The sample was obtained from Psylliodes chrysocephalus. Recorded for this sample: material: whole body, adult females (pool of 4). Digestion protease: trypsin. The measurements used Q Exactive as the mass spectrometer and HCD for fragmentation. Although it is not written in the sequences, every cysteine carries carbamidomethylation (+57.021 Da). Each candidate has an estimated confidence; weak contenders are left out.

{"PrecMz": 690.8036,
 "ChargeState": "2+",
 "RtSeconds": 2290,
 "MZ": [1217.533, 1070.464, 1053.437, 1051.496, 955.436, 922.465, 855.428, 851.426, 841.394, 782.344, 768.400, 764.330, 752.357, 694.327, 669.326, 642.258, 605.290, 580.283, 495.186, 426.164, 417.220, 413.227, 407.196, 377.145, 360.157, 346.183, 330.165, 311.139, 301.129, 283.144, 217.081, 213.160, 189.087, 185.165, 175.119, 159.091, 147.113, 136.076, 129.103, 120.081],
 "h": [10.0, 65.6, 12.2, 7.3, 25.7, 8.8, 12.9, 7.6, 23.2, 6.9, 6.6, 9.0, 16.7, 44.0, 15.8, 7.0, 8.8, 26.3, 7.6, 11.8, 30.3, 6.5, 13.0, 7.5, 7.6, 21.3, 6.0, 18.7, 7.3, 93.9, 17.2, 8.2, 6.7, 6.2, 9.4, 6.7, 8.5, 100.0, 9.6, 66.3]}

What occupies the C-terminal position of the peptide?
R = arginine.

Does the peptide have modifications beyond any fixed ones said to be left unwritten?
None to report.

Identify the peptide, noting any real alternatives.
{"YFDNFNYAGNR": 0.99}

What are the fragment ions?
immonium F (120.08) | immonium Y (136.08) | y1 (175.12) | a2 (283.14) | b2 (311.14) | y3 (346.18) | FDN internal (377.15) | y4 (417.22) | b3 (426.16) | y5 (580.28) | y6 (694.33) | y7 (841.39) | y8 (955.44) | y9-NH3 (1053.44) | y9 (1070.46) | y10 (1217.53)
Apparently also in the isolation window: ENSVHNTPSTFSVYVMEK, charge 3, m/z 690.33; its peaks: y1 (147.11) | y3 (407.20) | y5 (669.33) | y6 (768.40) | b7 (782.34) | y7 (855.43)